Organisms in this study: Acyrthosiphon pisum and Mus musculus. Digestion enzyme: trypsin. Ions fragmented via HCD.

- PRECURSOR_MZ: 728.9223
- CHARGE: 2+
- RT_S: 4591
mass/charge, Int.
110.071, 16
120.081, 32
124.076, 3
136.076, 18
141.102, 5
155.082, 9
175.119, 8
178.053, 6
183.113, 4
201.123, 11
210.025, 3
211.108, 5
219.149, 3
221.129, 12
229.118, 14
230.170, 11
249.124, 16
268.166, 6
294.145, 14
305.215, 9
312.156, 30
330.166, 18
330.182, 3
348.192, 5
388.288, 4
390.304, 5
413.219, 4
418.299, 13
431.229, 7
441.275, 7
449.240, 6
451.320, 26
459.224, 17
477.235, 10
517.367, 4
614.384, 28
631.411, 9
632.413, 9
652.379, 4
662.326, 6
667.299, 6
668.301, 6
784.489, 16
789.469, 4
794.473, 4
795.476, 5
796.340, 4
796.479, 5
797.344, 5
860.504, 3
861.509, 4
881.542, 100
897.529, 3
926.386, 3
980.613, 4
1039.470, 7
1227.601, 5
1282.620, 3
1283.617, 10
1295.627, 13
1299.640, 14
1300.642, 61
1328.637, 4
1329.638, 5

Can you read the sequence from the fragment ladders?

The precursor appears at m/z 728.9223 with charge 2+; its neutral mass is 1455.830 Da.

With water plus a proton (19.018) as the starting point, the y ladder from the C-terminus reads:
y1 451.320: +432.302 = K(+304.21)
y2 614.384: +163.064 = Y
y4 784.489: +170.105 = a gap that may be A + V, or G + L/I (this step gives no order)
y5 881.542: +97.053 = P
y6 980.613: +99.071 = V
Spacing between the final y ion and MH+: 476.22 = a gap, left open

Here is the b series, read from the N-terminus and starting from a proton (1.007):
b2 229.118: +228.111 = a gap that may be D + L/I, or E + V, or M + P (this step gives no order)
b3 330.166: +101.048 = T
b4 477.235: +147.069 = F

These steps get as far as [gap 228.111]TFVP[gap 170.105]YK[TMTpro], leaving the gaps open.

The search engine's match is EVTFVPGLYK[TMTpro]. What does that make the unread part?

228.111 = EV (calculated 228.111)
170.105 = GL (calculated 170.106)
The whole peptide comes to 1455.830 Da, against 1455.830 measured.

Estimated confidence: 0.99
Labelled peaks: 120.08: imm(F), 136.08: imm(Y), 155.08: internal PG, 201.12: a2, 211.11: b2-H2O, 221.13: internal TF-CO, 229.12: b2, 249.12: internal TF, 268.17: internal PGL, 305.22: intact tag, 312.16: b3-H2O, 330.17: b3, 330.18: internal VTF-H2O, 348.19: internal VTF, 431.23: internal PGLY, 441.28: y5²⁺, 449.24: a4, 451.32: y1, 459.22: b4-H2O, 477.24: b4, 614.38: y2, 784.49: y4, 881.54: y5, 980.61: y6